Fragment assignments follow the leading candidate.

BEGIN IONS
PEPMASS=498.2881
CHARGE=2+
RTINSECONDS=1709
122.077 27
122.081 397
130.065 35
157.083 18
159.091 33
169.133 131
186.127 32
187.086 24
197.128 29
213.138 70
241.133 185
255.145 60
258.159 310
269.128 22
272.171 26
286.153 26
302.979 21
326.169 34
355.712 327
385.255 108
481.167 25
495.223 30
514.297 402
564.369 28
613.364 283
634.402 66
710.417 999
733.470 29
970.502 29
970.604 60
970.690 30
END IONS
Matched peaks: y6 710.417 | y4 514.297 | y6(2+) 355.712 | a2 258.159 | y5 613.364 | int(VP-CO) 169.133 | y3 385.255 | y2-NH3 255.145 | int(PVE) 326.169 | W immonium 159.091 | int(VP) 197.128 | b2 286.153 | y2 272.171
ID: WVPVELPR - 99%
Calculated monoisotopic mass: 994.5600 Da | Precursor error: +1.7 ppm | Bond coverage: 5 of 7 | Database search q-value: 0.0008

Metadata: This one is from Spironucleus salmonicida. Experimental condition: extract: native anti-HA co-immunoprecipitation eluate. Protease: trypsin. Spectra from Orbitrap Fusion Lumos.